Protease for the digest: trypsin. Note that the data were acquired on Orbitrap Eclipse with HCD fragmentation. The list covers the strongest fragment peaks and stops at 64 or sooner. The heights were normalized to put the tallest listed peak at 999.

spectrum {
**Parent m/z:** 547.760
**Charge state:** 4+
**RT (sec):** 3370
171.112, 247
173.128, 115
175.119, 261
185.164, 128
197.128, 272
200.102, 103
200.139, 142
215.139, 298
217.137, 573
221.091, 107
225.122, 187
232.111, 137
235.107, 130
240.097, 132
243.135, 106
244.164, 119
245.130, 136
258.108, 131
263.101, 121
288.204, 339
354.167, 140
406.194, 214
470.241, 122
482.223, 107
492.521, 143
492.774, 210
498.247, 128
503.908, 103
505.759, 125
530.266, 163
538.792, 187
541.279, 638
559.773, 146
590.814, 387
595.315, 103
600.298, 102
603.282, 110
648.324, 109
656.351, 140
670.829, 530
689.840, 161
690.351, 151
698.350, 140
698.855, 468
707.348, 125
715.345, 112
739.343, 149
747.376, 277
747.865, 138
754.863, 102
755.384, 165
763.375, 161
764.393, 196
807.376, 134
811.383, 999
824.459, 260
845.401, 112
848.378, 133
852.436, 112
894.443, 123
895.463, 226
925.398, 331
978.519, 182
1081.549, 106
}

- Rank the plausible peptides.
  ELEQYGQC(+57.02)VAAKPESWHR (prob. 0.99)

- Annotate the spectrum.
  y1	175.119
y6	811.383
y6 2+	406.194
y7 2+	470.241
y8 2+	505.759
y9	1081.549
y9 2+	541.279
y10 2+	590.814
y11 2+	670.829
y13 2+	763.375
b2	243.135
b7	848.378
y13-NH3 2+	754.863
b2-H2O	225.122
b3-H2O	354.167
b4-H2O	482.223
a2	215.139

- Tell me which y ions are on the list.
  y1, y6, y7, y8, y9, y10, y11 and y13.

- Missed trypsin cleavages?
  Missed sites: 0.

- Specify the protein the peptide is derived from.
  Coiled-coil-helix-coiled-coil-helix domain containing 5 (Chchd5, A0A8C2MH71), residues 15 to 32; it is shared, with other genes numbering 1.

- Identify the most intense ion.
  What appears at m/z 811.383 is y6, namely the last 6 residues (PESWHR), charge 1+.